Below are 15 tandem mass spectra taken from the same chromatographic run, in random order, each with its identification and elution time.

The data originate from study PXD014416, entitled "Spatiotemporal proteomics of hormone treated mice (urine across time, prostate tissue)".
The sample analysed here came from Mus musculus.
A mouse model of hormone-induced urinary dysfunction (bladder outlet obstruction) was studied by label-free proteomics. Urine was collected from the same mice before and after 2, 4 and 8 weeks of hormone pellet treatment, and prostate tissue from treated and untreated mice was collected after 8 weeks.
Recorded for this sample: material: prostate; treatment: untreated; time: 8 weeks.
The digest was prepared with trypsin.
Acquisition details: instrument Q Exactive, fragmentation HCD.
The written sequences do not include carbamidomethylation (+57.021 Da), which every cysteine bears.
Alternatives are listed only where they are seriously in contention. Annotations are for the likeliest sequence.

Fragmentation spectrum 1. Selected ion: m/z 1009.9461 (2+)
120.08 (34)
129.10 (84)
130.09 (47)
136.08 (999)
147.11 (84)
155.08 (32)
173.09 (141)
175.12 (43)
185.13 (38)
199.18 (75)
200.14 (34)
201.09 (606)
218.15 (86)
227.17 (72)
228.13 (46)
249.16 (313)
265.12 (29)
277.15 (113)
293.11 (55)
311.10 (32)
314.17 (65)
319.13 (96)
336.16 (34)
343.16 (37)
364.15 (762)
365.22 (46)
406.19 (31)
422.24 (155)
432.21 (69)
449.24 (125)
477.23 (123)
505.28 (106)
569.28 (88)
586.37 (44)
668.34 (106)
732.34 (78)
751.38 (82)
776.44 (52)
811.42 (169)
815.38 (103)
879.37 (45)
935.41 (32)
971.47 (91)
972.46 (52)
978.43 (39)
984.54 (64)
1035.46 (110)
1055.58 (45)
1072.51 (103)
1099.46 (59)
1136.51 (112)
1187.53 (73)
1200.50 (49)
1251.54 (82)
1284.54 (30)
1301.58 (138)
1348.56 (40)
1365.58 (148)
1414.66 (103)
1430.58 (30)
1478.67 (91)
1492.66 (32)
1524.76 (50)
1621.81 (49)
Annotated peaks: y1 147.11, y2 218.15, y3 365.22, y4 422.24, y5 569.28, y6 732.34, y7 879.37, y9 1099.46, y10 1200.50, b2 201.09, b3 364.15, b4 477.23, y1-H2O 129.10, y1-NH3 130.09, y2-H2O 200.14, y5-CH4SO 505.28, y6-CH4SO 668.34, y7-CH4SO 815.38, y8-CH4SO 978.43, y9-CH4SO 1035.46, y10-CH4SO 1136.51, y12-CH4SO 1365.58, a2 173.09, a3 336.16, a4 449.24, int IL-CO 199.18, int IL 227.17, int LN 228.13, int YI-CO 249.16, int EY-CO 265.12, int YI 277.15, int EY 293.11, int YM(ox) 311.10, int LND 343.16, int EYI 406.19, immonium F 120.08, immonium Y 136.08
Interpretation: AEYILNDTGYM(ox)YM(ox)GFAK
Certainty: high, 99%
Not ruled out: none
tR = 68.9 min

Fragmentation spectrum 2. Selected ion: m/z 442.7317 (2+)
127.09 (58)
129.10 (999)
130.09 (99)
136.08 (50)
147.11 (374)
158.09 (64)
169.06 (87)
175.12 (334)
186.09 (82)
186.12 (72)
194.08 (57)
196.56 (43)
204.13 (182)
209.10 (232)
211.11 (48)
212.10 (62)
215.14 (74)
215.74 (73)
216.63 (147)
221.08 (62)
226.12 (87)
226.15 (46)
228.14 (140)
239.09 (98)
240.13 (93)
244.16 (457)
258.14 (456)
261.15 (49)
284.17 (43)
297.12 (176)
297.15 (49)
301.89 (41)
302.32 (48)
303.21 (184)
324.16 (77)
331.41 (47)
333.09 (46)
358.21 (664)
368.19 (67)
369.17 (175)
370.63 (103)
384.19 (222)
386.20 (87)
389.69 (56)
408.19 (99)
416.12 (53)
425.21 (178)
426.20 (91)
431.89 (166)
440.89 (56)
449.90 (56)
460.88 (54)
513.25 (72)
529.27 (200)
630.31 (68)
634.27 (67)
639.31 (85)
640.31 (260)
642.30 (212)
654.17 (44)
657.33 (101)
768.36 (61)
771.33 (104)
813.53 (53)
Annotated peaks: y1 147.11, y2 204.13, y3 261.15, y4 358.21, y6 529.27, y7 657.33, b2 228.14, y1-H2O 129.10, y1-NH3 130.09, y2-H2O 186.12, y7-NH3 640.31, y8-NH3 768.36, b2-NH3 211.11, int PGG 212.10
Interpretation: VQQGNPGGK
Certainty: high, 99%
Not ruled out: none
tR = 6.7 min

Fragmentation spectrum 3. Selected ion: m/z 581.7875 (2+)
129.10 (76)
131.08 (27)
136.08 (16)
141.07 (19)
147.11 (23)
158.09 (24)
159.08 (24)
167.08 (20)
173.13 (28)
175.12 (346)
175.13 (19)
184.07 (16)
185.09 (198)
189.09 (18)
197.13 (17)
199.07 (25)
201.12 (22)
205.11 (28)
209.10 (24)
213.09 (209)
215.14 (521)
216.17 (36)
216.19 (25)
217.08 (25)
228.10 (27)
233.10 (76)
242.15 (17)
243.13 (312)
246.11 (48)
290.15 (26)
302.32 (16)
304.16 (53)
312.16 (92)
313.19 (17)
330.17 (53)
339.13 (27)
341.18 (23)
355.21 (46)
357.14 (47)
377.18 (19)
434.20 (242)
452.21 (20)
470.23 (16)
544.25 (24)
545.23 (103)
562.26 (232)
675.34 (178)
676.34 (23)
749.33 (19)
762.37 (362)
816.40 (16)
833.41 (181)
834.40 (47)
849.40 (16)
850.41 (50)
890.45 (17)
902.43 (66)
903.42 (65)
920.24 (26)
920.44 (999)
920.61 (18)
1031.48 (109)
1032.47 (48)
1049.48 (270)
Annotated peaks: y1 175.12, y2 290.15, y3 377.18, y4 434.20, y5 562.26, y6 675.34, y7 762.37, y8 833.41, y9 920.44, y10 1049.48, b2 243.13, b3 330.17, y1-NH3 158.09, y5-H2O 544.25, y5-NH3 545.23, y9-H2O 902.43, y9-NH3 903.42, y9-NH3^2+ 452.21, y10-H2O 1031.48, y10-NH3 1032.47, b3-H2O 312.16, b5-H2O 470.23, a2 215.14, int SA-CO 131.08, int SA-H2O 141.07, int SA 159.08, int SL-CO 173.13, int ES-CO 189.09, int ES-H2O 199.07, int SL 201.12, int ES 217.08, int SAS-H2O 228.10, int LQ 242.15, int SAS 246.11
Interpretation: IESASLQGSDR
Certainty: high, 99%
Not ruled out: none
tR = 20.0 min

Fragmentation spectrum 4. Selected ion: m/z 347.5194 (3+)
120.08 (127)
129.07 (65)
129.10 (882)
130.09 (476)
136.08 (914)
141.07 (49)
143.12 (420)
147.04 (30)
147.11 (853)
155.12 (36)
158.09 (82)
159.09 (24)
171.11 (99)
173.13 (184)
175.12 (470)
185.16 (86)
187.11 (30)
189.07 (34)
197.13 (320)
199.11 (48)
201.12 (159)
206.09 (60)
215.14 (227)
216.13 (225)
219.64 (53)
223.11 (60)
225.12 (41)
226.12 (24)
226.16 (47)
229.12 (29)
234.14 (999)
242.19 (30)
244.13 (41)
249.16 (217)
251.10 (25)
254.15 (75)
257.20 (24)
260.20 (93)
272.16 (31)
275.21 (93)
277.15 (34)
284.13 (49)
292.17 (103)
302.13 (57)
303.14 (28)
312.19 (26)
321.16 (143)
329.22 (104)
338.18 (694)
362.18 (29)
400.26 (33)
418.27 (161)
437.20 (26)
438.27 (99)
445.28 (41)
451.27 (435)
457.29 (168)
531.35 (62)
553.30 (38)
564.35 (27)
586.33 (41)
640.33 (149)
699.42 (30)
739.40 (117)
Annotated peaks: y1 147.11, y2 275.21, y3 438.27, y3^2+ 219.64, y4 553.30, y4^2+ 277.15, y5 640.33, y6 739.40, b2 189.07, y1-H2O 129.10, y1-NH3 130.09, y2-H2O 257.20, immonium Y 136.08
Interpretation: MGIVSDYKK
Certainty: high, 99%
Not ruled out: none
tR = 25.6 min

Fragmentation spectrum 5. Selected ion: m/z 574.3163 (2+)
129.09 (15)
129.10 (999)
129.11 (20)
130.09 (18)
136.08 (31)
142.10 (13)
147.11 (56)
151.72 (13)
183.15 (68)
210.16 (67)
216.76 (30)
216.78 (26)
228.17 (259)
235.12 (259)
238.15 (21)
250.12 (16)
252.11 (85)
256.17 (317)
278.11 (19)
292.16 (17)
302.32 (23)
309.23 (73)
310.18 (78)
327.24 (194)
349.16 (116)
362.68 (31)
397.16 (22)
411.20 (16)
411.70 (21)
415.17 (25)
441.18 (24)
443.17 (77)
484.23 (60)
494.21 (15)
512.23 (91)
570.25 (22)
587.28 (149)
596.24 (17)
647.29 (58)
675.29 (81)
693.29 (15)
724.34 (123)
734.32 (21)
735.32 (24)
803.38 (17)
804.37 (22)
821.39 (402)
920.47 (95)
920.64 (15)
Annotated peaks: y1 147.11, y2 310.18, y4 587.28, y5 724.34, y5^2+ 362.68, y6 821.39, y6^2+ 411.20, y7 920.47, b2 228.17, b3 327.24, y1-H2O 129.10, y1-NH3 130.09, y4-NH3 570.25, y6-NH3 804.37, b2-H2O 210.16, b3-H2O 309.23, int PHN 349.16, int HNY 415.17, int NYY 441.18, int PHNY 512.23, int PHNYY 675.29, immonium Y 136.08
Interpretation: VKVPHNYYK
Certainty: high, 99%
Not ruled out: none
tR = 20.7 min

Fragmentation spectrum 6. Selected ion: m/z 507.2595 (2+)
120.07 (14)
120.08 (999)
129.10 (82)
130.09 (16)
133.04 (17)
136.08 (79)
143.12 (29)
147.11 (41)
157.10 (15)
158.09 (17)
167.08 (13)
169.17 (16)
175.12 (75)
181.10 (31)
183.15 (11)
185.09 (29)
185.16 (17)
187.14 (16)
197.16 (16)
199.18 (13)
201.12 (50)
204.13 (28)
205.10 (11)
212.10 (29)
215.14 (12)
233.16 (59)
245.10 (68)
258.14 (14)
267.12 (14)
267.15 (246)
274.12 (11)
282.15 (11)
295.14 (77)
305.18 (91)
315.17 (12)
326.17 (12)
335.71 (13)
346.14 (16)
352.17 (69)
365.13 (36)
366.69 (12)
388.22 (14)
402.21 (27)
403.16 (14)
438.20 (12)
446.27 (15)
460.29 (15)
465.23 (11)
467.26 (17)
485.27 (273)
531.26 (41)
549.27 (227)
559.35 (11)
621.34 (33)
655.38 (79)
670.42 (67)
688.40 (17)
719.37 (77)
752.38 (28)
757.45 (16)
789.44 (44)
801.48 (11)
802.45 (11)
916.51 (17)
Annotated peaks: y1 147.11, y2 204.13, y3 305.18, y5 549.27, y7 719.37, b2 295.14, b3 352.17, y1-H2O 129.10, y1-NH3 130.09, y4-CH4SO 388.22, y5-CH4SO 485.27, y5-H2O 531.26, y7-CH4SO 655.38, a2 267.15, int FG 205.10, int PM(ox) 245.10, int PM(ox)T 346.14, int PM(ox)TG 403.16, immonium F 120.08
Interpretation: FFGLPM(ox)TGK
Certainty: high, 99%
Not ruled out: none
tR = 62.9 min

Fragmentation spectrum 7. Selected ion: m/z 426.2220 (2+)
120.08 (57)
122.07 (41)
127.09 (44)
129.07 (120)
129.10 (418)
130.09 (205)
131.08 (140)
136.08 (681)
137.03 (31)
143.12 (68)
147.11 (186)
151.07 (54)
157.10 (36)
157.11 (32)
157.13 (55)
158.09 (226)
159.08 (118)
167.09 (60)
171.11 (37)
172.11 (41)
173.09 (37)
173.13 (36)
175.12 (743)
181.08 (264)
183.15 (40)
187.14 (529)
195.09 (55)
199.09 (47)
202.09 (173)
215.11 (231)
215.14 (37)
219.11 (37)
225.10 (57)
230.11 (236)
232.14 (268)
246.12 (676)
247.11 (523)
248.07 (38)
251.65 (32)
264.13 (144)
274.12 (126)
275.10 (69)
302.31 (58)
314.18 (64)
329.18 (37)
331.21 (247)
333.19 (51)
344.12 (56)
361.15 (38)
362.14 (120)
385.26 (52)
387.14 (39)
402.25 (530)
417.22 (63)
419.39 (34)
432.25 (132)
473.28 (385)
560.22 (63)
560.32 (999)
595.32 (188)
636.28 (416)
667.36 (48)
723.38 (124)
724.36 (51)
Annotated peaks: y1 175.12, y2 232.14, y3 331.21, y4 402.25, y5 473.28, y6 560.32, y7 723.38, y1-H2O 157.11, y1-NH3 158.09, y2-NH3 215.11, y3-NH3 314.18, b2-H2O 274.12, b2-NH3 275.10, b3-H2O 361.15, b3-NH3 362.14, a2 264.13, prec-H2O^2+ 417.22, int VG-CO 129.10, int SA-CO 131.08, int AV-CO 143.12, int VG 157.10, int SA 159.08, int AV 171.11, int SAA 230.11, int SAAV 329.18, immonium Y 136.08
Interpretation: QYSAAVGR
Certainty: high, 99%
Not ruled out: none
Further peaks fit a co-eluting peptide: GAEYVSAR (2+, m/z 426.71): b2 129.07, y3 333.19, y4 432.25, y5 595.32, y6 724.36
tR = 16.0 min

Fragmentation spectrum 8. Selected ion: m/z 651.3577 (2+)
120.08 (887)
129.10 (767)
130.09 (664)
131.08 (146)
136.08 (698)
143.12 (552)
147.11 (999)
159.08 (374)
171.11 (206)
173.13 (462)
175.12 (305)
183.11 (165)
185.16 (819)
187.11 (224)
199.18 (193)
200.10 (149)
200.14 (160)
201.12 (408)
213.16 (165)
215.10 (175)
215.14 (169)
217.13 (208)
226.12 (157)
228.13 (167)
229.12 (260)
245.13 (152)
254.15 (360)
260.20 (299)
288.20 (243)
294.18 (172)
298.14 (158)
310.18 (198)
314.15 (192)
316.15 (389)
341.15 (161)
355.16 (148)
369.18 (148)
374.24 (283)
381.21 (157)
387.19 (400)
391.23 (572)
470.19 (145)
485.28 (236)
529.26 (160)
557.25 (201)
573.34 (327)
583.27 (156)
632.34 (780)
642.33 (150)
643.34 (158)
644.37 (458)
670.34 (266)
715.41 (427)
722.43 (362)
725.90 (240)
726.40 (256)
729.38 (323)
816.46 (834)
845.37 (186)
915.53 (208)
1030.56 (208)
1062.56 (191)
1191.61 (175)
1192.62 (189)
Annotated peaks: y1 147.11, y2 260.20, y3 374.24, y5 573.34, y6 644.37, y7 715.41, y8 816.46, y9 915.53, y10 1030.56, b2 159.08, b4 387.19, b8 729.38, y1-H2O 129.10, y1-NH3 130.09, y4-NH3 485.28, b3-H2O 254.15, b4-H2O 369.18, a2 131.08, int SID-H2O 298.14, int AQN 314.15, int SID 316.15
Interpretation: ASIDVTAAAQNIK
Certainty: high, 99%
Not ruled out: none
tR = 48.9 min

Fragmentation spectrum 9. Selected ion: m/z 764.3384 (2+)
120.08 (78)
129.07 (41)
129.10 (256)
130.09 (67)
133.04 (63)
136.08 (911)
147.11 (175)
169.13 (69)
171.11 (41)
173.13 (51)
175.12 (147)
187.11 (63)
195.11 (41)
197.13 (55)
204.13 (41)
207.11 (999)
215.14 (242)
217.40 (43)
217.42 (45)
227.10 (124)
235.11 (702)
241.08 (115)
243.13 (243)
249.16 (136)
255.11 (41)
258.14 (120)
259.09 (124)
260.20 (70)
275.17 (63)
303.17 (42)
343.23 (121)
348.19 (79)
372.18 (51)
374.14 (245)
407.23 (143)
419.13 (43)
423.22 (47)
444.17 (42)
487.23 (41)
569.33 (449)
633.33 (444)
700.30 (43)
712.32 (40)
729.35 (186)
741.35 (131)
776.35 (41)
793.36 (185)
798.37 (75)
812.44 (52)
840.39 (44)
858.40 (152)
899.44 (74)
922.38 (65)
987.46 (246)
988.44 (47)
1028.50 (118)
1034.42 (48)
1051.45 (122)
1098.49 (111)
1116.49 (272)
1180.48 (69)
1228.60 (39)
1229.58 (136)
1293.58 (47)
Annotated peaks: y1 147.11, y2 260.20, y3 407.23, y5 633.33, y6 793.36, y8 1051.45, y9 1180.48, y10 1293.58, b2 235.11, b3 348.19, y1-H2O 129.10, y1-NH3 130.09, y3-CH4SO 343.23, y5-CH4SO 569.33, y7-CH4SO 858.40, y8-NH3 1034.42, y9-CH4SO 1116.49, a2 207.11, int LE-CO 215.14, int PE 227.10, int EE-H2O 241.08, int LE 243.13, int EE 259.09, int LEE 372.18, int PEM(ox) 374.14, int EEC 419.13, immonium C(cam) 133.04, immonium Y 136.08
Interpretation: AYLEEECPEM(ox)LK
Certainty: high, 99%
Not ruled out: none
tR = 44.7 min

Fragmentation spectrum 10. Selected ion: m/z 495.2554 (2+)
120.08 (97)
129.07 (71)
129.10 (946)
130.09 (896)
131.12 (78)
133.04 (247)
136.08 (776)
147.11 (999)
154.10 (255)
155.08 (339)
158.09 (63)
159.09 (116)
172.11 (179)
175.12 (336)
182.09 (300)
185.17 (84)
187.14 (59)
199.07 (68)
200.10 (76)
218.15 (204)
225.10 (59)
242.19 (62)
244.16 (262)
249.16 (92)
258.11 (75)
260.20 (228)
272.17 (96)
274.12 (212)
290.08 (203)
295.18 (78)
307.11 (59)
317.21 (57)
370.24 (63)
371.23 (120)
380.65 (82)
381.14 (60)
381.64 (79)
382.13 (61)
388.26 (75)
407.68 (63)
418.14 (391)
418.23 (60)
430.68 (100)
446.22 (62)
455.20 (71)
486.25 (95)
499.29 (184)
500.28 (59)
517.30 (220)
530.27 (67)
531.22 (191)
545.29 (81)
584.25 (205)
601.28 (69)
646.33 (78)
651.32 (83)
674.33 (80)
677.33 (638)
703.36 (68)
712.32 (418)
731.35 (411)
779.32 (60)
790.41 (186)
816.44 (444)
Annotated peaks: y1 147.11, y2 260.20, y3 388.26, y4 517.30, y5 677.33, y6 790.41, b2 200.10, y1-H2O 129.10, y1-NH3 130.09, y3-H2O 370.24, y3-NH3 371.23, y4-H2O 499.29, y4-NH3 500.28, b2-H2O 182.09, b3-H2O 295.18, b4-H2O 455.20, b5-H2O 584.25, a2 172.11, prec-H2O^2+ 486.25, int CEQ 418.14, int LCEQ 531.22, immonium C(cam) 133.04
Interpretation: QALCEQLK
Certainty: high, 99%
Not ruled out: none
tR = 26.9 min

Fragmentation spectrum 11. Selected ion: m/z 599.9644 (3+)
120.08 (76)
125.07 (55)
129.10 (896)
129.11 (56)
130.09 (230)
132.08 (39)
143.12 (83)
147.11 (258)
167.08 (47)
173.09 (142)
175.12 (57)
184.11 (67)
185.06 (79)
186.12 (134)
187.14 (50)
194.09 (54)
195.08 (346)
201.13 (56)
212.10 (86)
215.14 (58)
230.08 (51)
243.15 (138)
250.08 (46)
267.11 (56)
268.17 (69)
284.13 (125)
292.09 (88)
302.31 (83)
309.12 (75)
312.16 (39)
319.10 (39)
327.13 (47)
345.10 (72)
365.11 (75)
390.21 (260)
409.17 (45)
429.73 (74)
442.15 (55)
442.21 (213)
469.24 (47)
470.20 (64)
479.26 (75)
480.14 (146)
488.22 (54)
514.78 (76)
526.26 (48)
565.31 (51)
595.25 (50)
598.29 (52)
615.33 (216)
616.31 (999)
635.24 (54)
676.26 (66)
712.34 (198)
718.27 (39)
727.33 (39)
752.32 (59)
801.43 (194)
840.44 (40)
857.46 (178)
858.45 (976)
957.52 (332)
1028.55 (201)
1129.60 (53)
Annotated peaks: y1 147.11, y3 390.21, y5 616.31, y7 801.43, y8 858.45, y8^2+ 429.73, y9 957.52, y9^2+ 479.26, y10 1028.55, y10^2+ 514.78, y11 1129.60, y11^2+ 565.31, b2 212.10, y1-H2O 129.10, y1-NH3 130.09, y5-H2O 598.29, y8-H2O 840.44, b2-H2O 194.09, b2-NH3 195.08, b3-NH3 309.12, b7-H2O 752.32, a2 184.11, int TA 173.09, int GK 186.12, int LT-CO 187.14, int LT 215.14, int ND 230.08, int GGK 243.15, int PEG 284.13, int PND 327.13, int NDD 345.10, int PEGW 470.20
Interpretation: NPNDDLTAVGGKPEGWK
Certainty: high, 99%
Not ruled out: none
tR = 43.9 min

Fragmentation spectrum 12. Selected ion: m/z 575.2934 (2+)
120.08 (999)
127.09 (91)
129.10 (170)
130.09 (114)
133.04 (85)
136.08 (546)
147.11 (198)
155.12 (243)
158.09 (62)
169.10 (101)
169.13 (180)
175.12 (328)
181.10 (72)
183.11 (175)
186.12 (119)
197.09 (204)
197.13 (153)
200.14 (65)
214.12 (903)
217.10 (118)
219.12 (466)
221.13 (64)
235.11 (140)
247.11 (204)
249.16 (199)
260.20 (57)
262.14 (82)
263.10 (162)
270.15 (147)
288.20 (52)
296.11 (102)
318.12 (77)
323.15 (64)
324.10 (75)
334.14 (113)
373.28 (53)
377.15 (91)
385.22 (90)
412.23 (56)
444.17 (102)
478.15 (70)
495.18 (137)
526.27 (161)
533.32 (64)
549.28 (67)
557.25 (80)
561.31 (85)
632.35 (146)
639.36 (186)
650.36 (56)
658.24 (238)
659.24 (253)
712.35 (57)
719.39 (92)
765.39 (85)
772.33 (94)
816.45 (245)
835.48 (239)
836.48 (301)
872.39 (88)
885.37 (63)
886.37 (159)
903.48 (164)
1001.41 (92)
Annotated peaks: y1 147.11, y2 260.20, y3 373.28, y6 632.35, y7 719.39, y8 816.45, y9 903.48, b2 247.11, b3 334.14, y1-H2O 129.10, y1-NH3 130.09, b2-CH4SO 183.11, b3-CH4SO 270.15, b9-H2O 872.39, a2 219.12
Interpretation: M(ox)VSPSGSDLLK
Certainty: high, 99%
Not ruled out: none
Further peaks fit a co-eluting peptide: FDNLYCCR (2+, m/z 574.24): y1 175.12, b2 263.10, b3 377.15, y3 495.18, y4 658.24, y6 885.37
tR = 37.3 min

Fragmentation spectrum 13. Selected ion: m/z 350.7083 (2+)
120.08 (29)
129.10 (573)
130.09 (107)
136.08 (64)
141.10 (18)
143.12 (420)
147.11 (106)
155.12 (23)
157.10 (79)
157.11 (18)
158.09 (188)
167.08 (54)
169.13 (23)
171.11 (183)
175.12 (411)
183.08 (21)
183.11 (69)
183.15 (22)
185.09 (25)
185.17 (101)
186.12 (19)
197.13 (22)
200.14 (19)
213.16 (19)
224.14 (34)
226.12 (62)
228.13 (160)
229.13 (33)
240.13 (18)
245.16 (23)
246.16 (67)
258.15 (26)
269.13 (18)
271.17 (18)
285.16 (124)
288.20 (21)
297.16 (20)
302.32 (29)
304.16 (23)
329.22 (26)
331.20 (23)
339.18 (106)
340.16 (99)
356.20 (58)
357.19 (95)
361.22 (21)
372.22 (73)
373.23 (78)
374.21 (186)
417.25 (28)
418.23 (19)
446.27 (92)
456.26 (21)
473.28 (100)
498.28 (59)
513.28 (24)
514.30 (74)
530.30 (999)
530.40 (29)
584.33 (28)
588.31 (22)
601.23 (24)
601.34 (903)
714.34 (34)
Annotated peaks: y1 175.12, y2 246.16, y3 374.21, y4 473.28, y5 530.30, y6 601.34, b2 171.11, b3 228.13, y1-H2O 157.11, y1-NH3 158.09, y2-NH3 229.13, y3-NH3 357.19, y4-NH3 456.26, y5-NH3 513.28, a2 143.12, a3 200.14, int GV-CO 129.10, int GV 157.10, int GVQ 285.16
Interpretation: VAGVQAR
Certainty: high, 99%
Not ruled out: none
tR = 11.8 min

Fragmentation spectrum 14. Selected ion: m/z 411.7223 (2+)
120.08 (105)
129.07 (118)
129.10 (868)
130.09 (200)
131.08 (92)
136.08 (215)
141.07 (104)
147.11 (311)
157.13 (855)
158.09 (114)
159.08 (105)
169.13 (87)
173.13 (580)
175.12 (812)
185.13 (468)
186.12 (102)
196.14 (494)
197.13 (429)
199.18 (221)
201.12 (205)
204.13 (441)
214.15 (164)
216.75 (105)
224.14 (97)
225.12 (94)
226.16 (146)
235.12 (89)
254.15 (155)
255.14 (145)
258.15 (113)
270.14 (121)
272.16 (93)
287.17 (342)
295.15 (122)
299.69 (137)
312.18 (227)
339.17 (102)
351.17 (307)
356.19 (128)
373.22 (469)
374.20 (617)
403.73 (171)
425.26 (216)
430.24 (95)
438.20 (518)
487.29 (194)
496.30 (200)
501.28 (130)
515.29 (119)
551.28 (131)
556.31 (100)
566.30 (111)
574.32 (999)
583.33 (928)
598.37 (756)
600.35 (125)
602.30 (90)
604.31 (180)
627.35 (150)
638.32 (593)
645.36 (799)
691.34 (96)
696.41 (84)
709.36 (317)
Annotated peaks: y1 147.11, y2 204.13, y3 351.17, y4 438.20, y5 551.28, y6 638.32, y7 709.36, b2 185.13, b3 272.16, y1-H2O 129.10, y1-NH3 130.09, y2-H2O 186.12, y3-CH4SO 287.17, y4-CH4SO 374.20, y5-CH4SO 487.29, y6-CH4SO 574.32, y7-CH4SO 645.36, y7-H2O 691.34, b3-H2O 254.15, a2 157.13
Interpretation: IASLSM(ox)GK
Certainty: high, 99%
Not ruled out: none
tR = 17.3 min

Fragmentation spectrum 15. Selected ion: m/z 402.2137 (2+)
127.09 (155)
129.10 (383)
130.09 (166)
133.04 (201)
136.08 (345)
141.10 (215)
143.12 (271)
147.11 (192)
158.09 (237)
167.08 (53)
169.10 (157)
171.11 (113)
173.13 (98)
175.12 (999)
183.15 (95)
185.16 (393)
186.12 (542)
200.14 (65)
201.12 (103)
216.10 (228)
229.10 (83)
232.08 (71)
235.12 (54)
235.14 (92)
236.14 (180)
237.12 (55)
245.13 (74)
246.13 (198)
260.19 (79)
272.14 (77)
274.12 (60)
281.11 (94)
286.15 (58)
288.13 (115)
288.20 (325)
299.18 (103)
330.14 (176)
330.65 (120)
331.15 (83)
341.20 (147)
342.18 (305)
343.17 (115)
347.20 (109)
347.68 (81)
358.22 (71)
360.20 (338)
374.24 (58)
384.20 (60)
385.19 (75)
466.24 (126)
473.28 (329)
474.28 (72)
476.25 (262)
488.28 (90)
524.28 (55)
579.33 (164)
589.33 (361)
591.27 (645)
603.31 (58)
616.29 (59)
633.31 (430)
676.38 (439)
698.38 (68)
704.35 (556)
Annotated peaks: y1 175.12, y3 360.20, y4 473.28, y5 633.31, y6 704.35, b2 171.11, b3 331.15, y1-NH3 158.09, y2-NH3 272.14, y3-NH3 343.17, y5-NH3 616.29, a2 143.12, immonium C(cam) 133.04
Interpretation: VACIANR
Certainty: high, 98%
Not ruled out: none
tR = 14.5 min